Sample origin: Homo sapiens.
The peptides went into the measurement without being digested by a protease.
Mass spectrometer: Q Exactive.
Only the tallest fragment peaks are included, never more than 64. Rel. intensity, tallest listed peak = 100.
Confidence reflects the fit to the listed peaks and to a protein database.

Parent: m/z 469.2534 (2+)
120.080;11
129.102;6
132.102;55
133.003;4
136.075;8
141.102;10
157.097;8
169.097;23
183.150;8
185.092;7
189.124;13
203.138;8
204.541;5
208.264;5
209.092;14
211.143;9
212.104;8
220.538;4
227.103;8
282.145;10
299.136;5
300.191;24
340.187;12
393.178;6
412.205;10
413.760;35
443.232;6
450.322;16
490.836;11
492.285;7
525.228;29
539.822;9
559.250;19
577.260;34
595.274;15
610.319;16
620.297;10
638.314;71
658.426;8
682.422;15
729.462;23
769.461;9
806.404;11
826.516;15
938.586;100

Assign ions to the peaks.
ion	m/z
b6+	638.314
y1+	132.102
b5+	525.228
y3+	300.191
a6+	610.319
internal-PEI	340.187
b8+	806.404
b6-H2O+	620.297
y2+	203.138
a2+	157.097
b2+	185.092
b3+	299.136

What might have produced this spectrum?
  SPNPEIPAL (prob. 0.95)

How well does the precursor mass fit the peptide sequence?
Theory gives m/z 469.2531; the error is then +0.6 ppm.

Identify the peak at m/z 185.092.
Peak m/z 185.092 -> b2+: the first 2 residues (SP), charge 1+.